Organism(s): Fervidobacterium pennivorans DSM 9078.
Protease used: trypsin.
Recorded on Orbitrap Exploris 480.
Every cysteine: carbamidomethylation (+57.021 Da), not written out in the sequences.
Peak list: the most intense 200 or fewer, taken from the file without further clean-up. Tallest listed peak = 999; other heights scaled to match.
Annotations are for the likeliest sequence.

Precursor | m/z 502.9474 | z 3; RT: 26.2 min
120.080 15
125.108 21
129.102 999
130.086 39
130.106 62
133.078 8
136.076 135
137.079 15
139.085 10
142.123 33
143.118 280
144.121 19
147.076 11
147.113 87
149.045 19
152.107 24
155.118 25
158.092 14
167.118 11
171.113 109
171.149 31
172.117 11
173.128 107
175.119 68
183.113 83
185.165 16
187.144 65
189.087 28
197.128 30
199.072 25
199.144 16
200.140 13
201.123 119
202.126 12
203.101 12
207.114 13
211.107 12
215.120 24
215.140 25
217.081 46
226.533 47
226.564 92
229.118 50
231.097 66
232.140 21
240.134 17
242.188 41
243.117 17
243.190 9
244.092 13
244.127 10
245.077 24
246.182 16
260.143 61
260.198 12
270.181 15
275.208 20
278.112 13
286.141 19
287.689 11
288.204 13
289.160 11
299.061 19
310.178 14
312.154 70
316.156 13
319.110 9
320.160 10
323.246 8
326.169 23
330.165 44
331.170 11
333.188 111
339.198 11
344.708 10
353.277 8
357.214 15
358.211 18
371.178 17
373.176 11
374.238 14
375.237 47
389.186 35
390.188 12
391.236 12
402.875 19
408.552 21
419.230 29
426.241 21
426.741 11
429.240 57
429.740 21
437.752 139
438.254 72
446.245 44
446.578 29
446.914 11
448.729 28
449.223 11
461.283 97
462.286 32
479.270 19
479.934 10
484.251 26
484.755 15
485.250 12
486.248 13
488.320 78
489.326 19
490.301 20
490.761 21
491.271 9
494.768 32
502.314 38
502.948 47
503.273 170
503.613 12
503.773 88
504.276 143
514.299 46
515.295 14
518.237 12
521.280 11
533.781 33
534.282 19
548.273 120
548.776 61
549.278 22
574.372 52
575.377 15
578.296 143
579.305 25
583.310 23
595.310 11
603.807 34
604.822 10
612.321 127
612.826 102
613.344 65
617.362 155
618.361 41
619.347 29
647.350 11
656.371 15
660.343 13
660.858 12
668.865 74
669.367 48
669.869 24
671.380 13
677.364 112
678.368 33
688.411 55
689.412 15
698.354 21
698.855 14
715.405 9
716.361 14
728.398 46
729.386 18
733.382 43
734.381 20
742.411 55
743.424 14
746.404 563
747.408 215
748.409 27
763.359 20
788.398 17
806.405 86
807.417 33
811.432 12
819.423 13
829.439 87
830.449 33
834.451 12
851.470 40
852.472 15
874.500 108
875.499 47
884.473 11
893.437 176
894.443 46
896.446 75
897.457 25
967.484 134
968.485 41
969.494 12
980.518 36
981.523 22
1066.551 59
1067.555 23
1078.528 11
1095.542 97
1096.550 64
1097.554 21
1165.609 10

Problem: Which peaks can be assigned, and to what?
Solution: 175.119 is y1+; 232.140 is y2+; 333.188 is y3+; 461.283 is y4+; 574.372 is y5+; 287.689 is y5++; 688.411 is y6+; 344.708 is y6++; 851.470 is y7+; 426.241 is y7++; 980.518 is y8+; 490.761 is y8++; 1095.542 is y9+; 548.273 is y9++; 612.321 is y10++; 408.552 is y10+++; 668.865 is y11++; 446.245 is y11+++; 479.270 is y12+++; 171.113 is b2+; 819.423 is b7+; 158.092 is y1-NH3+; 671.380 is y6-NH3+; 834.451 is y7-NH3+; 1078.528 is y9-NH3+; 603.807 is y10-NH3++; 143.118 is a2+; 502.948 is prec+++; 357.214 is LKD internal; 136.076 is Imm-Y; 137.079 is Imm-Y iso1; 144.121 is a2+ iso1; 172.117 is b2+ iso1; 426.741 is y7++ iso1; 446.578 is y11+++ iso1; 446.914 is y11+++ iso2; 462.286 is y4+ iso1; 548.776 is y9++ iso1; 549.278 is y9++ iso2; 575.377 is y5+ iso1; 612.826 is y10++ iso1; 669.367 is y11++ iso1; 669.869 is y11++ iso2; 689.412 is y6+ iso1; 852.472 is y7+ iso1; 981.523 is y8+ iso1; 1096.550 is y9+ iso1; 1097.554 is y9+ iso2

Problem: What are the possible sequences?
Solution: AVLKDEYNLKTGR, probability 99%
Probable co-eluting peptide: LSEVGM[Oxidation]NLK, charge 2, m/z 503.77; its peaks: 147.113 is y1+; 201.123 is b2+; 260.198 is y2+; 330.165 is b3+; 374.238 is y3+; 578.296 is y5+; 677.364 is y6+; 806.405 is y7+; 893.437 is y8+